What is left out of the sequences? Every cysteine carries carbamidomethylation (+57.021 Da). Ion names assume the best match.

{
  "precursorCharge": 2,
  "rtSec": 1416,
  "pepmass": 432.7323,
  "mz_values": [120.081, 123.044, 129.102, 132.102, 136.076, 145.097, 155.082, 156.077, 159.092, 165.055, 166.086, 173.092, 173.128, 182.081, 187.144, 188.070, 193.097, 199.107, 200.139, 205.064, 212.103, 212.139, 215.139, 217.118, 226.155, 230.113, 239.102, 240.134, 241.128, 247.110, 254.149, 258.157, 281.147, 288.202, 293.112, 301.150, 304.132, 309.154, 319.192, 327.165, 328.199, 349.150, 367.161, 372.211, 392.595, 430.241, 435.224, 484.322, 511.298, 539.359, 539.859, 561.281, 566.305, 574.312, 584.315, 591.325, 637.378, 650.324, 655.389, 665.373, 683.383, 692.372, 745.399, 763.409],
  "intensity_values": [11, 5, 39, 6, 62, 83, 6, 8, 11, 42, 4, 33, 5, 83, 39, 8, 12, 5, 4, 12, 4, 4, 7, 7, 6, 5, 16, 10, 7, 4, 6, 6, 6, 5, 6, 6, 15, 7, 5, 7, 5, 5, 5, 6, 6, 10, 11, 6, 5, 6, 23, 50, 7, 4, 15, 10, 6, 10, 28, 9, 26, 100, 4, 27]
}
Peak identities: Y immonium 136.076, a2 145.097, b2-H2O 155.082, b2 173.092, y1 182.081, internal PGV 254.149, internal TR 258.157, y2 281.147, b4 430.241, y4 435.224, b6-H2O 566.305, b6 584.315, y5 591.325, a7 655.389, b7-H2O 665.373, b7 683.383, y6 692.372, y7-H2O 745.399, y7 763.409
Hits:
1. TATRPGVY: 99%
Calculated monoisotopic mass: 863.4501 Da
Intensity explained: 53%
Cleavages seen: 6 of 7
Protein's organism: Homo sapiens
Observed mass: 863.450 Da

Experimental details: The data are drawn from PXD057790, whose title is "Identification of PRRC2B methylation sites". The origin of the sample is Homo sapiens. Sample conditions: strain: HEK 293T; extract: chymotrypsin digest. Enzymatic digestion was performed using chymotrypsin. The fragmentation method was HCD, and the measurements were made on Q Exactive.